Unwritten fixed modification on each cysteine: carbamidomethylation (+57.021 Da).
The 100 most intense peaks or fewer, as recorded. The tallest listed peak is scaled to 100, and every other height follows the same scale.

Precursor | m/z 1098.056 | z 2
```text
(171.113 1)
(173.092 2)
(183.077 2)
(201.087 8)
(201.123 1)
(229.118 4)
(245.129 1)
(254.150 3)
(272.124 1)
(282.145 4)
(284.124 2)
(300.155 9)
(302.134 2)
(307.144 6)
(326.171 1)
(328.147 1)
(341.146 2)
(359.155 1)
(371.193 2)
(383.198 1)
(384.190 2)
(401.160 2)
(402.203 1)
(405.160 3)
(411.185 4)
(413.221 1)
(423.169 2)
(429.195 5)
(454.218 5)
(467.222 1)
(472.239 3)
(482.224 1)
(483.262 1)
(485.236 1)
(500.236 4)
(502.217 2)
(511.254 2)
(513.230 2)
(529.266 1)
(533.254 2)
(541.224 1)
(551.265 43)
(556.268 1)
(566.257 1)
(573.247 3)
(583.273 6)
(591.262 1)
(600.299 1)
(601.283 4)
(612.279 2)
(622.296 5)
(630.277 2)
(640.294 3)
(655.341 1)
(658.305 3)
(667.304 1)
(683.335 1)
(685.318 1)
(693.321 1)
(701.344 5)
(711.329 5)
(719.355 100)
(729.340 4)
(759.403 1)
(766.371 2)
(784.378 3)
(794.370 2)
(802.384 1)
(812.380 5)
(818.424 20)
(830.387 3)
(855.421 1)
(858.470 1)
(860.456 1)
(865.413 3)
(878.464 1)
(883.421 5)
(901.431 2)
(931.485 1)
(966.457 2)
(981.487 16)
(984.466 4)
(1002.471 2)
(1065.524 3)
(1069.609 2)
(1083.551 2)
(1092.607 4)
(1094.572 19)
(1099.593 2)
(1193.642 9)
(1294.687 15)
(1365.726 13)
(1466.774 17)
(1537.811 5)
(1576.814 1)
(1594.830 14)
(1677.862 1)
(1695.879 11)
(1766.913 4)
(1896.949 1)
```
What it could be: {"EAVEATGATATVIYVPAPFCK": "firm"}
PTMs: only the fixed ones
Share of listed intensity explained: 84%
Observed mass: 2194.097 Da
Order not shown by the fragments: E1-A2, P18-F19, C20-K21
Fragment matches: {"171.11": "int(AV)", "173.09": "a2", "183.08": "b2-H2O", "201.09": "b2", "201.12": "int(TV)", "229.12": "int(VE)", "245.13": "int(PF)", "282.15": "b3-H2O", "284.12": "int(EAT-H2O)", "300.16": "b3", "302.13": "int(EAT)", "307.14": "y2", "359.16": "int(EATG)", "371.19": "int(AVEA)", "405.16": "int(PFC)", "411.19": "b4-H2O", "413.22": "int(PAPF)", "429.20": "b4", "472.24": "a5", "482.22": "b5-H2O", "500.24": "b5", "533.25": "y4-H2O", "551.27": "y4", "573.25": "int(PAPFC)", "583.27": "b6-H2O", "601.28": "b6", "622.30": "y5", "640.29": "b7-H2O", "658.31": "b7", "701.34": "a8", "711.33": "b8-H2O", "719.36": "y6", "729.34": "b8", "812.38": "b9-H2O", "818.42": "y7", "830.39": "b9", "883.42": "b10-H2O", "901.43": "b10", "981.49": "y8", "984.47": "b11-H2O", "1002.47": "b11", "1094.57": "y9", "1193.64": "y10", "1294.69": "y11", "1365.73": "y12", "1466.77": "y13", "1537.81": "y14", "1576.81": "y15-H2O", "1594.83": "y15", "1677.86": "y16-H2O", "1695.88": "y16", "1766.91": "y17"}

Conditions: Sample: Enterobacter cloacae. Sample conditions: strain: ATCC 23355; material: cell lysate; extract: streptavidin enrichment of click-labelled proteins. Digestion: trypsin. Instrument of acquisition: Q Exactive Plus. The software merged each recognised isotope cluster into one peak at charge 1.